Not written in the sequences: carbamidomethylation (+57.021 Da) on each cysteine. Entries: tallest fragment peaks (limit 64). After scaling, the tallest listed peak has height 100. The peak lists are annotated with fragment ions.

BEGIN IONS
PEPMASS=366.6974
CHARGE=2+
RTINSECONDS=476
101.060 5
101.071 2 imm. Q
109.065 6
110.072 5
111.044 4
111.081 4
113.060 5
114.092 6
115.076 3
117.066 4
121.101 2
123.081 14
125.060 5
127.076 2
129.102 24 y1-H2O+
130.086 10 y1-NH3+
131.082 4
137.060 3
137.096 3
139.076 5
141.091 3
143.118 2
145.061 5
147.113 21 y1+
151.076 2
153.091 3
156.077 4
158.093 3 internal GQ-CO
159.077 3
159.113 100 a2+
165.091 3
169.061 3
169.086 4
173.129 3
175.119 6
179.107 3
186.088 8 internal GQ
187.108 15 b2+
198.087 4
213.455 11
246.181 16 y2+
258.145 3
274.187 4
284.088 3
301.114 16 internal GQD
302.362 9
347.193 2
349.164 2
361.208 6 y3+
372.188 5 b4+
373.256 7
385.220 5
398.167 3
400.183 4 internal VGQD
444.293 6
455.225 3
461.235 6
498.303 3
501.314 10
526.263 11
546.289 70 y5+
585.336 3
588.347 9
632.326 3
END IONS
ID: SVGQDVK
Assignment confidence: 0.90
Alternatives: -
Chemical formula: C30H53N9O12; Monoisotopic mass: 731.3814 Da; Mass error: -1.5 ppm; Intensity explained: 56%; Backbone bonds with an ion: 4 of 6; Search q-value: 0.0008; Observed mass: 731.380 Da; Termini: one end was not made by the enzyme; Residues whose order the peaks leave open: S1-V2, G3-Q4

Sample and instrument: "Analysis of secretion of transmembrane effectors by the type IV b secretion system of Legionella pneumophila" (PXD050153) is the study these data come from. Sampled organism(s): Legionella pneumophila. The proteins underwent trypsin digestion. Spectra were recorded on Q Exactive using HCD fragmentation.